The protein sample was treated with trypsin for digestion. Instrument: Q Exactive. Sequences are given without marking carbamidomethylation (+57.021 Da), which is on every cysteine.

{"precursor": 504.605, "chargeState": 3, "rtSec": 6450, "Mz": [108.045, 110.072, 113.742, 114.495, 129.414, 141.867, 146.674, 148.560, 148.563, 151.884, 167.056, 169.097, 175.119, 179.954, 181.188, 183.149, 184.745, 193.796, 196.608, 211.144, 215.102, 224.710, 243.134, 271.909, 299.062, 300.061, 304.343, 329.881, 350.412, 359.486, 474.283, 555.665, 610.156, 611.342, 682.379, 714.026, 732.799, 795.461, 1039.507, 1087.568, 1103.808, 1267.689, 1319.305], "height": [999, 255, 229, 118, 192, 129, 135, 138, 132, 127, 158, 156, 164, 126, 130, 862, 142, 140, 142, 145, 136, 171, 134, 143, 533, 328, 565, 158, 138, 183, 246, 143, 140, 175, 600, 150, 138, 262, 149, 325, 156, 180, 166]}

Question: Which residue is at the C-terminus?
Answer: The residue is arginine (R).

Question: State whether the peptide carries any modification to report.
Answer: No.

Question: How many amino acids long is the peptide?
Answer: A total of 12 residues.

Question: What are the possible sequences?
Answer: VDPIEYLAHWLR (confident)

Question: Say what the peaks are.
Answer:
imm. H	110.07
y1	175.12
b2	215.10
y3	474.28
y4	611.34
y5	682.38
y6	795.46
y8	1087.57

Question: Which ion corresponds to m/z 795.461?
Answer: Peak m/z 795.461 -> y6: the last 6 residues (LAHWLR), charge 1+.

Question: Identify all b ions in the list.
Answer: b2.

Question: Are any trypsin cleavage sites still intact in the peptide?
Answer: None.

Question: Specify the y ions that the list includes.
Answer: y1, y3, y4, y5, y6 and y8.